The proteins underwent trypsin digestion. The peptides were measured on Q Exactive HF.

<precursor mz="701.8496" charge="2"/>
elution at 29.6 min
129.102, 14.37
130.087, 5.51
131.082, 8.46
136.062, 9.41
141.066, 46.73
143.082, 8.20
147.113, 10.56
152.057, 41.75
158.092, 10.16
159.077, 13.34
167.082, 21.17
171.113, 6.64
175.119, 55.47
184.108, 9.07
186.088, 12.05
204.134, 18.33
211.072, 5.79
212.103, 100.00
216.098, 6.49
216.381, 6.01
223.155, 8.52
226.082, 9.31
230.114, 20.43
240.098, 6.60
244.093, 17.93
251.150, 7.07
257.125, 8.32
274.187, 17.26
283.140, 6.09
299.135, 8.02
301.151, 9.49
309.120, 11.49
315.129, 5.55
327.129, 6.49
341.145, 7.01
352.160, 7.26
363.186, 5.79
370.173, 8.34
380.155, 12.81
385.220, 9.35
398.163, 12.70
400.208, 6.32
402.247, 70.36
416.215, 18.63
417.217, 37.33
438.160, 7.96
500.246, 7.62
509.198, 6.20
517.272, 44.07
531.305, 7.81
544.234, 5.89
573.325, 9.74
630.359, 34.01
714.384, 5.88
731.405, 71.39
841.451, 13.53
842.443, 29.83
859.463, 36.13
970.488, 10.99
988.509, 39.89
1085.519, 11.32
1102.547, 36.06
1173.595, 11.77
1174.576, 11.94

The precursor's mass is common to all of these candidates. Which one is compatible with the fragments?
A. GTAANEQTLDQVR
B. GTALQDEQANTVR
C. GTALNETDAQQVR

A

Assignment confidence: confident, 99%
Matched peaks: 212.103 -> b3-H2O, 731.405 -> y6, 402.247 -> y3, 175.119 -> y1, 141.066 -> b2-H2O, 517.272 -> y4, 988.509 -> y8, 859.463 -> y7, 1102.547 -> y9, 630.359 -> y5, 842.443 -> y7-NH3, 230.114 -> b3, 244.093 -> int. NE, 274.187 -> y2, 841.451 -> y7-H2O, 159.077 -> b2, 398.163 -> b5-NH3, 186.088 -> int. AN, 1173.595 -> y10, 1085.519 -> y9-NH3, 970.488 -> y8-H2O, 158.092 -> y1-NH3, 301.151 -> b4, 385.220 -> y3-NH3, 226.082 -> int. NE-H2O, 131.082 -> a2, 257.125 -> int. AAN, 143.082 -> int. AA, 500.246 -> y4-NH3, 216.098 -> int. NE-CO, 283.140 -> b4-H2O, 544.234 -> b6, 714.384 -> y6-NH3, 315.129 -> int. ANE